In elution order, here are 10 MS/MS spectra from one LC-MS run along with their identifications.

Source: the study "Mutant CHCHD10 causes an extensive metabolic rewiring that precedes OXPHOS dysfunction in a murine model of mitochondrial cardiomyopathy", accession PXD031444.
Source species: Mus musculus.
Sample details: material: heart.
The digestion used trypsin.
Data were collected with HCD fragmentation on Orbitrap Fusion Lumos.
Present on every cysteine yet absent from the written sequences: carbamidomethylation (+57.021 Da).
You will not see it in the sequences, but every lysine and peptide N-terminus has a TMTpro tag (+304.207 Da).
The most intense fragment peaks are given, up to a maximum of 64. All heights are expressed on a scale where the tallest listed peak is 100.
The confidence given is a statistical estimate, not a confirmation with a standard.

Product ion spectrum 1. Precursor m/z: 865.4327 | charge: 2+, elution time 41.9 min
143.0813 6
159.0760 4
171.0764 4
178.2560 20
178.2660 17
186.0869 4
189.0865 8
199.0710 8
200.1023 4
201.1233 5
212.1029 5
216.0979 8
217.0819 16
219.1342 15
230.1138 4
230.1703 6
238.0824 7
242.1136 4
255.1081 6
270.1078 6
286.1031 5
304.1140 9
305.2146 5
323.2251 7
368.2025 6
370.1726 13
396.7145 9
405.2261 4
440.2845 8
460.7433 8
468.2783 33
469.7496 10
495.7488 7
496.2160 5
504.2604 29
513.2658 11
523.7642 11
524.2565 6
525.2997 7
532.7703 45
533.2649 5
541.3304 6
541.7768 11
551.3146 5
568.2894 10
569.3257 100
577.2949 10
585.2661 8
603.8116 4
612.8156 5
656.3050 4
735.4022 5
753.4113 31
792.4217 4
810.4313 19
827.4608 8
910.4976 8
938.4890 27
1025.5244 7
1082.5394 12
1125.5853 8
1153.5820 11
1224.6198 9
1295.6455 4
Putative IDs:
  YTPSGQSGAAASESL: secure, 99%
Ions assigned:
b2 569.33
b1 468.28
b4 753.41
b6 938.49
b5 810.43
internal-SE 217.08
y2 219.13
internal-PSGQ 370.17
b8 1082.54
b9 1153.58
b10 1224.62
internal-SES 304.11
internal-QS 216.10
a6 910.50
a1 440.28
a9 1125.59
internal-SE-H2O 199.07
internal-SE-CO 189.09
b7 1025.52
internal-AA 143.08
a2 541.33
b2-H2O 551.31
y2-H2O 201.12
intact tag 305.21
internal-AAS-H2O 212.10
internal-SES-H2O 286.10
b4-H2O 735.40
b5-H2O 792.42
internal-AS 159.08
internal-GAA 200.10
internal-PSG 242.11
internal-AAS 230.11
b11 1295.65
internal-GQ 186.09

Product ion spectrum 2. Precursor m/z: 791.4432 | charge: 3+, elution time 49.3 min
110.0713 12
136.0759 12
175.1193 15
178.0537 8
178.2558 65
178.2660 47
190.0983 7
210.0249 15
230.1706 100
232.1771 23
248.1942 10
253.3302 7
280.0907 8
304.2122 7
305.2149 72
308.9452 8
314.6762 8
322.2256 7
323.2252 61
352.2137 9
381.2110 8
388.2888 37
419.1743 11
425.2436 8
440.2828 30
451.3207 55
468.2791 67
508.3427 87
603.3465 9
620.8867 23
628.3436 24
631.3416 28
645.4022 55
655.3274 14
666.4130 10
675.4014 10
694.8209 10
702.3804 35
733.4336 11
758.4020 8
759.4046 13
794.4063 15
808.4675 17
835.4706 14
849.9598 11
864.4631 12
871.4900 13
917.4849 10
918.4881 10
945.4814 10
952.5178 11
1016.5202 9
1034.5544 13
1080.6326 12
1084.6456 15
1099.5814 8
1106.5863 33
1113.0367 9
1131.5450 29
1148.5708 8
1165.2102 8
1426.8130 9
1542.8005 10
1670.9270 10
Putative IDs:
  YYAGWADKYHGK picked at isotope +1: secure, 99%
Ions assigned:
y2 508.34
intact tag 305.21
b1 468.28
y3 645.40
y1 451.32
b3 702.38
a1 440.28
b7 1131.55
b2 631.34
y5++ 620.89
y4 808.47
y9++ 835.47
b4 759.40
imm. H 110.07
imm. Y 136.08
internal-KYH 733.43
y11++ 952.52
a5 iso1 918.49
b5 945.48
a5 917.48
b6 1016.52
a2 603.35

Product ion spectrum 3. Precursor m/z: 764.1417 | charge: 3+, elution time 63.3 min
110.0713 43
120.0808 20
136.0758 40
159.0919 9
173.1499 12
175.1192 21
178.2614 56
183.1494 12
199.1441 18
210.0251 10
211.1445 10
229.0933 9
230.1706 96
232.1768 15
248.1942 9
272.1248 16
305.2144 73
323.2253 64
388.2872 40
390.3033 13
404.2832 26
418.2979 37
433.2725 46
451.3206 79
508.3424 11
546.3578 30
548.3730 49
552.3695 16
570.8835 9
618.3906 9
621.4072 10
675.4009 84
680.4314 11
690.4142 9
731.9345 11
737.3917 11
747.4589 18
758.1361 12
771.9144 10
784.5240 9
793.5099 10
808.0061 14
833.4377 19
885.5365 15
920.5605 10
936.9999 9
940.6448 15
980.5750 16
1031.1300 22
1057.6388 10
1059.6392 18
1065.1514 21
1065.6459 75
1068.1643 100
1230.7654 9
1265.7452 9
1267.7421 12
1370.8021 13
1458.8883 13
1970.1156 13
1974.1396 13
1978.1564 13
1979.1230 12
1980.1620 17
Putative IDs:
  QLEPIYTSLGKK picked at isotope +1: secure, 99%
Ions assigned:
b3 675.40
y1 451.32
intact tag 305.21
b1 433.27
imm. Y 136.08
b2 546.36
b5 885.54
y3 940.64
y9++ 808.01
prec-NH3+++ 758.14
y11-NH3++ 920.56
y6++ 621.41
y5++ 570.88

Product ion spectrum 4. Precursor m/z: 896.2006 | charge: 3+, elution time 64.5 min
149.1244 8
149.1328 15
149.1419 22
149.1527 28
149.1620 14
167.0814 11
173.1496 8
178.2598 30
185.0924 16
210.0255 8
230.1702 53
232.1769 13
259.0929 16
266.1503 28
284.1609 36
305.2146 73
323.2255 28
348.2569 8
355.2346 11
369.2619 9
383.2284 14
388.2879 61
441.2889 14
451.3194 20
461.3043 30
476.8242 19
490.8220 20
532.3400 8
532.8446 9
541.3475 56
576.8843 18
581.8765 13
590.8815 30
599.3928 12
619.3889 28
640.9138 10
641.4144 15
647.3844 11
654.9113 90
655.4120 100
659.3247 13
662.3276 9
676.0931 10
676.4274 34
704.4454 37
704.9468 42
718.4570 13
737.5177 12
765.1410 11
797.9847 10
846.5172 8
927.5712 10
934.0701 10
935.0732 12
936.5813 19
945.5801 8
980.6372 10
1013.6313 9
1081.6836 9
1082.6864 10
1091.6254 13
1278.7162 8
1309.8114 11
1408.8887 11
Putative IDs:
  KSGVTVQVWKPSVVEE picked at isotope +2: secure, 99%
Ions assigned:
b7++ iso1 655.41
b7++ 654.91
intact tag 305.21
b5++ 541.35
b8++ iso1 704.95
b8++ 704.45
internal-PSV 284.16
b6++ 590.88
internal-PSV-H2O 266.15
b4++ 490.82
y2-H2O 259.09
internal-PSVV 383.23
b3++ 441.29
y6 659.32
y7 1091.63
b6-H2O++ 581.88
internal-VWK 718.46
b1 737.52
b4 980.64
b5 iso1 1082.69
b1++ 369.26
b5 1081.68
b5-H2O++ iso1 532.84
b10++ 1013.63
internal-QVWK 846.52
b5-H2O++ 532.34

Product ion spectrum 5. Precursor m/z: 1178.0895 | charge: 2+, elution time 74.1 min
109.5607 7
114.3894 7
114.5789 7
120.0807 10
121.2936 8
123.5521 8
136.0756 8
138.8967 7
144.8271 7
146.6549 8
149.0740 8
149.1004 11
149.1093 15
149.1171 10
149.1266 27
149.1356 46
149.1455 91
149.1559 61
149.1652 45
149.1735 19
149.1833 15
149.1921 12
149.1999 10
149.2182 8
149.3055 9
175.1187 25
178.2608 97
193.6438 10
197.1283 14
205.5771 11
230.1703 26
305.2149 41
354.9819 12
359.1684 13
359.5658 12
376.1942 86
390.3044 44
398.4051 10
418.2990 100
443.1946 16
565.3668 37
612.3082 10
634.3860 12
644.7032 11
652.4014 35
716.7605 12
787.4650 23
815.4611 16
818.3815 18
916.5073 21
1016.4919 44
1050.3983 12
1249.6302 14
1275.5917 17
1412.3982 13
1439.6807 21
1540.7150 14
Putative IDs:
  LFSYTYSTAPTPVMDNSR picked at isotope +1: secure, 99%
Ions assigned:
b1 418.30
y3 376.19
y9 1016.49
a1 390.30
intact tag 305.21
b2 565.37
b3 652.40
y1 175.12
a4 787.47
b5 916.51
y7 818.38
y12 1275.59
b4 815.46
internal-PVMD 443.19
b8-H2O 1249.63
y3-NH3 359.17
b3-H2O 634.39
imm. F 120.08
imm. Y 136.08

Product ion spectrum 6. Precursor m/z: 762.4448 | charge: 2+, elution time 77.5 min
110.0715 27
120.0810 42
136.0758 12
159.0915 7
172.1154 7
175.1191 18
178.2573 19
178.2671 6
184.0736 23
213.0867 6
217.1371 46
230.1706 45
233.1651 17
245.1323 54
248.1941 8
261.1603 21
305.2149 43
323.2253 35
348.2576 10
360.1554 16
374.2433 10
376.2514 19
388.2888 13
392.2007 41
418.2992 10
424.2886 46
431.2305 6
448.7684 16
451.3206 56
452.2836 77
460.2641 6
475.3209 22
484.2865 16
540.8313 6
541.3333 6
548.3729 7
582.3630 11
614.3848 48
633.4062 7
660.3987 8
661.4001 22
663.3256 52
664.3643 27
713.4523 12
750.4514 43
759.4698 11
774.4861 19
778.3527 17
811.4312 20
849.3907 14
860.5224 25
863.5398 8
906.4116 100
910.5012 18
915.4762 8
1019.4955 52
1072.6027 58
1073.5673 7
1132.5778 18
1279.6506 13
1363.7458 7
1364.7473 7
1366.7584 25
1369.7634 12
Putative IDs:
  FPDFVYK: secure, 98%
Ions assigned:
b1 452.28
y6 1072.60
y1 451.32
y2 614.38
a1 424.29
intact tag 305.21
imm. F 120.08
b3 664.36
y4 860.52
b4 811.43
b5 910.50
internal-PDF 360.16
imm. Y 136.08
y3 713.45
b6 1073.57

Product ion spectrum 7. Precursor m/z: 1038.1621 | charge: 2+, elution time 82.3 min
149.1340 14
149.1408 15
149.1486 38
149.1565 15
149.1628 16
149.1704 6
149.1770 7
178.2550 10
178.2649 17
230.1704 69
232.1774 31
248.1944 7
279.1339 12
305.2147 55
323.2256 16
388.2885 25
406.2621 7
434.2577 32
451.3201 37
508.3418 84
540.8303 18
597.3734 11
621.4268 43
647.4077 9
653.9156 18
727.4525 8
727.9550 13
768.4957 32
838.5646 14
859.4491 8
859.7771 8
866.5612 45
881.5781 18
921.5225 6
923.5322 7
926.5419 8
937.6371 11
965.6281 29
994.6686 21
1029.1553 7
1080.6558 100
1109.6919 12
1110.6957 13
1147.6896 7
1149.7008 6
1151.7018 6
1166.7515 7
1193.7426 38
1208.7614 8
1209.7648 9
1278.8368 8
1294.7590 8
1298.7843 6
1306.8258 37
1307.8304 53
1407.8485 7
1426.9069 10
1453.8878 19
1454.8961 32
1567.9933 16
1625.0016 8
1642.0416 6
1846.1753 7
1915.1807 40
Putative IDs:
  EKVDLLFLGK picked at isotope +1: secure, 99%
Ions assigned:
b4 1080.66
y2 508.34
intact tag 305.21
b6 iso1 1307.83
b2 866.56
y3 621.43
b5 1193.74
b6 1306.83
y1 451.32
b7 iso1 1454.90
b1 434.26
y4 768.50
b3 965.63
y6 994.67
b7 1453.89
b6++ 653.92
y5 881.58
a2 838.56
y7 iso1 1110.70
b7++ iso1 727.96
y7 1109.69
b5++ 597.37
a3 937.64
internal-KVD 647.41
y8 iso1 1209.76
b7++ 727.45
a6 1278.84
y8 1208.76
a1 406.26
prec-NH3++ 1029.16

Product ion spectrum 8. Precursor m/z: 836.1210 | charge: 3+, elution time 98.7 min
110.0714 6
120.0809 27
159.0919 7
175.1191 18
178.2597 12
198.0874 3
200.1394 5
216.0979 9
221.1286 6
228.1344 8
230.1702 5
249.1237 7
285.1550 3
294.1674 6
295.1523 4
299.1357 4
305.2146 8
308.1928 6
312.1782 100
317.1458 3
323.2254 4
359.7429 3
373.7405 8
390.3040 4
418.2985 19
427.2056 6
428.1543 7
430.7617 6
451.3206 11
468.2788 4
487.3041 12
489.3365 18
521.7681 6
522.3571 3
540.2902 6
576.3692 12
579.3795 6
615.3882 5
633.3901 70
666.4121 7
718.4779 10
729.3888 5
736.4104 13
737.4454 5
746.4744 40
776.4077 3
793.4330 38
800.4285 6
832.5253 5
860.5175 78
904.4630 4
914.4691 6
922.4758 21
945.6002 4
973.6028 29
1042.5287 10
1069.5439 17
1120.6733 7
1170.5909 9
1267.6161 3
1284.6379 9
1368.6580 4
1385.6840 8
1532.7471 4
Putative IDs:
  LASGINLFTNTFEGPVLDHR picked at isotope +1: secure, 99%
Ions assigned:
y2 312.18
b6 860.52
b4 633.39
b5 746.47
y7 793.43
b7 973.60
imm. F 120.08
y8 922.48
b1 418.30
b2 489.34
y1 175.12
y9 1069.54
y6 736.41
b3 576.37
a5 718.48
y11 1284.64
y10 1170.59
internal-TN 216.10
intact tag 305.21
y12 1385.68
internal-IN 228.13
internal-FT 249.12
b8 1120.67
imm. H 110.07
y4 540.29
internal-FT-CO 221.13
y3 427.21
y2-H2O 294.17
a6 832.53
internal-IN-CO 200.14
y13 1532.75
y2-NH3 295.15
internal-TNT-H2O 299.14
a1 390.30
y8-H2O 904.46
y12-NH3 1368.66
internal-TNT 317.15
y7-NH3 776.41
y11-NH3 1267.62
internal-TN-H2O 198.09
internal-GIN 285.16

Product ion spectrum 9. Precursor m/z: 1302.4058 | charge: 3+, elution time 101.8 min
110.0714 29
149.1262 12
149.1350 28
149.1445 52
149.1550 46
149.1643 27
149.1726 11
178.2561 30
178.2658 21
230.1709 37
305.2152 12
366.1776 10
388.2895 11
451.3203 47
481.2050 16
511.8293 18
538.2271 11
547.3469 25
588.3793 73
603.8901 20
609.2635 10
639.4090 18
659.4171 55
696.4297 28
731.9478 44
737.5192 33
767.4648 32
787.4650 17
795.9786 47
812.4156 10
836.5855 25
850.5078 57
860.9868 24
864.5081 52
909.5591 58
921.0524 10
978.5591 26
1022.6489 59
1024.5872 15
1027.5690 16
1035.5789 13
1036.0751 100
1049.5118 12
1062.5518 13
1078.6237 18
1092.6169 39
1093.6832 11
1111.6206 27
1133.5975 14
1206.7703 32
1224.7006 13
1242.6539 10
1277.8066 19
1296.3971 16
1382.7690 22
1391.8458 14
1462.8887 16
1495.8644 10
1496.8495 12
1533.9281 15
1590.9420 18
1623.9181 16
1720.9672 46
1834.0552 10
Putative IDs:
  KVADALANAAGHLDDLPGALSALSDLHAHK picked at isotope +1: secure, 99%
Ions assigned:
b15++ 1036.08
y2 588.38
b4 1022.65
y5 909.56
y3 659.42
b12++ 864.51
b11++ 795.98
y1 451.32
y14 1720.97
b9++ 731.95
b16++ 1092.62
b1 737.52
b6 1206.77
b10++ 767.46
imm. H 110.07
b8++ 696.43
y7 1111.62
b14++ 978.56
b5++ 547.35
b2 836.59
y14++ 860.99
y10 1382.77
b6++ 603.89
b7 1277.81
b11 1590.94
b7++ 639.41
b4++ 511.83
b11-NH3++ 787.47
b15-NH3++ 1027.57
prec-NH3+++ 1296.40
b9 1462.89
y13 1623.92
internal-HLDD 481.21
b10 1533.93
y6 1024.59
b8 1391.85
y8 1224.70
intact tag 305.22
b5 1093.68
y11 1495.86
y15 1834.06
internal-HLD 366.18
b13++ 921.05

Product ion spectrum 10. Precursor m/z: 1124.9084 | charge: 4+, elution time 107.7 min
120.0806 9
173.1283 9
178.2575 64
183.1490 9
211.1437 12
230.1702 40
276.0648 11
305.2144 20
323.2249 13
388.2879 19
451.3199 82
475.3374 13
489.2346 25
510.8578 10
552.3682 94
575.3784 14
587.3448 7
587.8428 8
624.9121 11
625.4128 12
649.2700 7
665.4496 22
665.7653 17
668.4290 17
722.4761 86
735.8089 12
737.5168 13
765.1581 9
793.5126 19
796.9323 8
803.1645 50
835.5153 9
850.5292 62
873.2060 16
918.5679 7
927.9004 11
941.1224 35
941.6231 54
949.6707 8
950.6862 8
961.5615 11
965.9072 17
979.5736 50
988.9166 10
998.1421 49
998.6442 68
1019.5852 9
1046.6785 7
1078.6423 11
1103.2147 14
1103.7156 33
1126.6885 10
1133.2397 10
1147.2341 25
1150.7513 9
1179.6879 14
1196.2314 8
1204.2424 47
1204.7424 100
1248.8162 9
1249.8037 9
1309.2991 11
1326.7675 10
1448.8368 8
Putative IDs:
  KLVAEVSLKNPLSDPLYDCIFTVEGAGLTK picked at isotope +2: probable, 90%
Ions assigned:
b14++ iso1 1204.74
y2 552.37
y4 722.48
y1 451.32
b10++ iso1 998.64
y6 850.53
b9++ iso1 941.62
y7 979.57
b14+++ 803.16
b10++ 998.14
b14++ 1204.24
b9++ 941.12
b12++ iso1 1103.72
internal-DPLY 489.23
y3 665.45
intact tag 305.21
y5 793.51
b18+++ 965.91
b7++ 668.43
b10+++ 665.77
b16+++ 873.21
b12++ 1103.21
b5++ 575.38
y9 1179.69
b1 737.52
b3++ 475.34
b6++ iso1 625.41
b12+++ 735.81
internal-PL 211.14
y7-H2O 961.56
internal-DC 276.06
b6++ 624.91
y8 1078.64
b16++ 1309.30
y10 1326.77
b4++ 510.86
imm. F 120.08
internal-PL-CO 183.15
b15+++ 835.52
b6 1248.82
b3 949.67
b11++ 1046.68
internal-PLYDC 649.27